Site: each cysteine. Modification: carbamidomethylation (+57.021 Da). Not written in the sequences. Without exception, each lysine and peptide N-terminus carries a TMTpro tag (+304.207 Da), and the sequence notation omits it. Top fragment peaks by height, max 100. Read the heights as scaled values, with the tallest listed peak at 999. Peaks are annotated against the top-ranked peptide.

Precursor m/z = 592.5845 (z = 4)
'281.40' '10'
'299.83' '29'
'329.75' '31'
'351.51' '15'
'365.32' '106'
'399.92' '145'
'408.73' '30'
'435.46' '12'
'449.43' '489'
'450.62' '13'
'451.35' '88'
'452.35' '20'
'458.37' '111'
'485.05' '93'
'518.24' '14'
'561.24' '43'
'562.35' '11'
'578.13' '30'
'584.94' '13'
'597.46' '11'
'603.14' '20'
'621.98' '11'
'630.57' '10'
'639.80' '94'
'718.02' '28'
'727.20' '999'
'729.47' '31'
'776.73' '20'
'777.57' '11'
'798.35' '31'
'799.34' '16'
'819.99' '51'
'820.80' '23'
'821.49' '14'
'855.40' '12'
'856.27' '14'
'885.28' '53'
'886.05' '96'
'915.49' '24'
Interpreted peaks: y2²⁺ at 299.83 | b5²⁺ at 365.32 | y1 at 451.35 | y1 isotope at 452.35 | b7²⁺ at 458.37 | y9³⁺ at 485.05 | b3 at 561.24 | b3 isotope at 562.35 | y13³⁺ at 603.14 | y9-H2O²⁺ at 718.02 | y9²⁺ or y3 at 727.20 | b5 at 729.47 | y10²⁺ at 776.73 | b6-H2O at 798.35 | b6-H2O isotope at 799.34 | y11²⁺ at 819.99 | b7 at 915.49
Assignment: QAGPASVPLRTEEEFK
Match confidence: 99%
Error: -0.1 ppm | Backbone bonds with an ion: 6 of 15 | Observed mass: 2366.309 Da | Order taken from the database: Q1-G3, P4-A5, P8-E14

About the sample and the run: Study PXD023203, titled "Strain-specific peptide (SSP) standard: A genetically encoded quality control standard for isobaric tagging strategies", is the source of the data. The sample derives from Mus musculus. Sample conditions: material: liver; mixed channels: liver from 8 mouse strains (129S1/SvImJ, A/J, C57BL/6J, CAST/EiJ, NOD/ShiLtJ, NZO/HlLtJ, PWK/PhJ, WSB/EiJ). Digest: trypsin. The measurements used Orbitrap Eclipse as the mass spectrometer and CID for fragmentation. Expect fragment mass errors of up to 0.5 m/z.